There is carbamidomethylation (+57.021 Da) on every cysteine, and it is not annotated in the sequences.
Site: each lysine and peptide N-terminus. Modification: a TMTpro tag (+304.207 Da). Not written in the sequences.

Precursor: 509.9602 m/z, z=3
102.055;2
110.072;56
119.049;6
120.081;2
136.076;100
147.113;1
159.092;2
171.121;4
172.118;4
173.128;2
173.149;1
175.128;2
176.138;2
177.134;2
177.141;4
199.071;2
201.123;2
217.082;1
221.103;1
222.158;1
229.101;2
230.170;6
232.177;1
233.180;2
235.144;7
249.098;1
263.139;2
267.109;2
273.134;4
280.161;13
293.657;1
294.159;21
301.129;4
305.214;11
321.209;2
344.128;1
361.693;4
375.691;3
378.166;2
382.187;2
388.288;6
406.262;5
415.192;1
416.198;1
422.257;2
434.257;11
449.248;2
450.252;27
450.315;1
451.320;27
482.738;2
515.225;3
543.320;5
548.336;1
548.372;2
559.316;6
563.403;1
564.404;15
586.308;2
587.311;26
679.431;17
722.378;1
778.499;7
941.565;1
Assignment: EH[Oxidation]YVDLK
Confidence: 70%
Also possible: n/a
Neutral mass: 1526.859 Da
Marked peaks: immonium E (102.055), immonium H (110.072), immonium Y (136.076), int(YV-CO) (235.144), int(YV) (263.139), b2++ (294.159), cleaved tag (305.214), b3++ (375.691), int(YVD) (378.166), a1 (406.262), b1 (434.257), y1 (451.320), b5++ (482.738), a2 (559.316), y2 (564.404), b2 (587.311), y3 (679.431), a3 (722.378), y4 (778.499), y5 (941.565)

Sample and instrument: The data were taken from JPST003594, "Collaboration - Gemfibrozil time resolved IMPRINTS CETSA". Sample species: Homo sapiens. Sample conditions: strain: PC3; fraction: 8. Digestion: trypsin. Instrument: Q Exactive, HCD.